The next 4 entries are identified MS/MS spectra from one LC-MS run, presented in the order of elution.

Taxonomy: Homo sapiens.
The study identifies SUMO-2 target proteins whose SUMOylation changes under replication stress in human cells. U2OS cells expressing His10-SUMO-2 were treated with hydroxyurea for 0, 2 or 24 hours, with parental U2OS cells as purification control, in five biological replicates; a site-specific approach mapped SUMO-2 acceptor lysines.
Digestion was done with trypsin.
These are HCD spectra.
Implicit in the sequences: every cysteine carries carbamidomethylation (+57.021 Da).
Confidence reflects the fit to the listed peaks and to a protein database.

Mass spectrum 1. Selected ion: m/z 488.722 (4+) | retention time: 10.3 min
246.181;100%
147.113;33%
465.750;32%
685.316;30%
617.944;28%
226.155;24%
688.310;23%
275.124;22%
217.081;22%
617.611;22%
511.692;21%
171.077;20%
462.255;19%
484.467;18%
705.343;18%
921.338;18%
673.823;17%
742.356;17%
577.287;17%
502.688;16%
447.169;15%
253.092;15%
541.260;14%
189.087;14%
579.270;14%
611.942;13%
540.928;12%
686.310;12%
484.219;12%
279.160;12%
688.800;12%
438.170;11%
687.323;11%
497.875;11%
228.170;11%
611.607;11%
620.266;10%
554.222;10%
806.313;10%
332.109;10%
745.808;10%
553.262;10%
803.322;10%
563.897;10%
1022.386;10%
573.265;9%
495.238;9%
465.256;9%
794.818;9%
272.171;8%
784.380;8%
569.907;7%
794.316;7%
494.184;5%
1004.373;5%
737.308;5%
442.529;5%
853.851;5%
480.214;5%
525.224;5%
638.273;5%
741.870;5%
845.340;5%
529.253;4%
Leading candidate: TDDHHGTEEPKQDTN(+0.98)VK (99%)
Peak assignments:
147.113,y1 +K
246.181,y2 +V
462.255,y4 +TN(+0.98)
577.287,y5 +D
705.343,y6 +Q
465.750,y8^2 +PK
673.823,y12^2
742.356,y13^2 +H
495.238,y13^3
540.928,y14^3 +H
579.270,y15^3 +D
617.611,y16^3 +D
217.081,b2 +TD
332.109,b3 +D
447.169,b8^2
1022.386,b9 +E
511.692,b9^2
688.310,b12^2 +PKQ
745.808,b13^2 +D
853.851,b15^2 +TN(+0.98)
228.170,y2-18
687.323,y6-18
438.170,b8-18^2
1004.373,b9-18
502.688,b9-18^2
737.308,b13-17^2
845.340,b15-17^2
189.087,a2
484.219,prec-18^4
484.467,prec-17^4
226.155,internal PK
253.092,internal DH
275.124,internal HH
685.316,internal PKQDTN(+0.98)
541.260,y14^3 iso1
617.944,y16^3 iso1

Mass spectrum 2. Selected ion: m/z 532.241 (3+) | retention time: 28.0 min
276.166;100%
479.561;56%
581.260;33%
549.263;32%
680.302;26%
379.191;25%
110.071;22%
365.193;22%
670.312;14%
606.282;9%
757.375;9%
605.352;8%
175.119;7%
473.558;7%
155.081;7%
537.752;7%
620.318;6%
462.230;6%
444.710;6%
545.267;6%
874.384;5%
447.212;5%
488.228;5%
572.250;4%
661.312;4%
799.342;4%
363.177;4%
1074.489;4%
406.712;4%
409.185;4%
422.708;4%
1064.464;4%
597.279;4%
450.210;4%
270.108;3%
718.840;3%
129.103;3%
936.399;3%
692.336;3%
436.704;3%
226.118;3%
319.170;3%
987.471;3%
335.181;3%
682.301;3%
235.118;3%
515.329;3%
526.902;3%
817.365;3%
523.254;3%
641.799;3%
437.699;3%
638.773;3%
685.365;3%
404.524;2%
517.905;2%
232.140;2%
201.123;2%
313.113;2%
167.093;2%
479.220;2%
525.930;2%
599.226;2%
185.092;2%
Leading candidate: (+43.01)-DPGAHSLGHMSADTR (99%)
Peak assignments:
175.119,y1 +R
276.166,y2 +T
462.230,y4 +AD
549.263,y5 +S
680.302,y6 +M
817.365,y7 +H
409.185,y7^2
874.384,y8 +G
437.699,y8^2
987.471,y9 +L
537.752,y10^2 +S
606.282,y11^2 +H
641.799,y12^2 +A
670.312,y13^2 +G
447.212,y13^3
718.840,y14^2 +P
479.561,y14^3
313.113,b3 +(+43.01)-DPG
597.279,y11-18^2
661.312,y13-18^2
155.081,internal PG
201.123,internal SL
226.118,internal PGA
363.177,internal PGAH
450.210,internal PGAHS
110.071,immonium H

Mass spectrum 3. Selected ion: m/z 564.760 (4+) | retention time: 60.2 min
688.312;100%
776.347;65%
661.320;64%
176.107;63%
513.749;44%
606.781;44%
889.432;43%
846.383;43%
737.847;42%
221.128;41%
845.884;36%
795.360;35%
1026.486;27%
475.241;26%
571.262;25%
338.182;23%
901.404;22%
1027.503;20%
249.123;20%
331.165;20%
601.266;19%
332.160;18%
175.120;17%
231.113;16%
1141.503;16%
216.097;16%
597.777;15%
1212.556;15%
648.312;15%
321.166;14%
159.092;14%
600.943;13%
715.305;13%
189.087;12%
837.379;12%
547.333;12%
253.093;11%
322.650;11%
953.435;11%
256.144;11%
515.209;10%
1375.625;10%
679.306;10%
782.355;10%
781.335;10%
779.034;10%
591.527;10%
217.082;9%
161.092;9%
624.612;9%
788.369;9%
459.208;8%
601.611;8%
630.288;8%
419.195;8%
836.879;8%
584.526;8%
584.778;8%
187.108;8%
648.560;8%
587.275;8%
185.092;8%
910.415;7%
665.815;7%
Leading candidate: FTTSQTDVYADHLDWHYR selected as M+1 (90%)
Peak assignments:
175.120,y1 +R
338.182,y2 +Y
475.241,y3 +H
661.320,y4 +W
331.165,y4^2
776.347,y5 +D
889.432,y6 +L
1026.486,y7 +H
513.749,y7^2
571.262,y8^2 +D
1212.556,y9 +A
606.781,y9^2
1375.625,y10 +Y
688.312,y10^2
459.208,y10^3
737.847,y11^2 +V
795.360,y12^2 +D
845.884,y13^2 +T
953.435,y15^2 +SQ
249.123,b2 +FT
781.335,b7
322.650,y4-17^2
597.777,y9-18^2
679.306,y10-18^2
836.879,y13-18^2
901.404,y14-17^2
231.113,b2-18
332.160,b3-18
419.195,b4-18
221.128,a2
161.092,internal TS-28
189.087,internal TS
216.097,internal SQ
217.082,internal TD
253.093,internal DH
159.092,immonium W
837.379,y13-18^2 iso1
846.383,y13^2 iso1

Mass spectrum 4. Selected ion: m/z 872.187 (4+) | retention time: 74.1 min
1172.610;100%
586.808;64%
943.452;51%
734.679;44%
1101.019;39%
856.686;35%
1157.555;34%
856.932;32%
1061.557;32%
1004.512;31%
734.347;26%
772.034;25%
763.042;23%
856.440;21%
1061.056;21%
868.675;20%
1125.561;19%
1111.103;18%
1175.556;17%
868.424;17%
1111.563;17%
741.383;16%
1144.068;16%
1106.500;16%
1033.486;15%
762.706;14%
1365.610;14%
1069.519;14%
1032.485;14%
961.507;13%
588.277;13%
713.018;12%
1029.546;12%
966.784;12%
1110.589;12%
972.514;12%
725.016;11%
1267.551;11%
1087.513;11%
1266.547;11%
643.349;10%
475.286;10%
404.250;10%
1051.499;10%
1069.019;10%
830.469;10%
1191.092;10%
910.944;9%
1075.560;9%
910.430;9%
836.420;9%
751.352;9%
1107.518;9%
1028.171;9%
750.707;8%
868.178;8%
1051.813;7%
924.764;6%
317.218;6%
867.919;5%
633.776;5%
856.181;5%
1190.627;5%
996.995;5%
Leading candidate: VERENLSDYCVLGQRPM(+15.99)HLPNMNQLASLGK (99%)
Peak assignments:
317.218,y3 +LGK
404.250,y4 +S
475.286,y5 +A
830.469,y8 +NQL
961.507,y9 +M
1075.560,y10 +N
1172.610,y11 +P
586.808,y11^2
643.349,y12^2 +L
1004.512,y18^2
1061.056,y19^2 +L
1110.589,y20^2 +V
1190.627,y21^2 +C
741.383,b6
943.452,b8 +SD
1106.500,b9 +Y
1266.547,b10 +C
633.776,b10^2
1365.610,b11 +V
910.430,b15^2
1032.485,b17^2 +PM(+15.99)
1101.019,b18^2 +H
734.347,b18^3
1157.555,b19^2 +L
772.034,b19^3
966.784,b24^3
1028.171,b26^3 +LA
972.514,y18-64^2
856.181,prec-64^4
867.919,prec-17^4
734.679,b18^3 iso1
1061.557,y19^2 iso1
1267.551,b10 iso1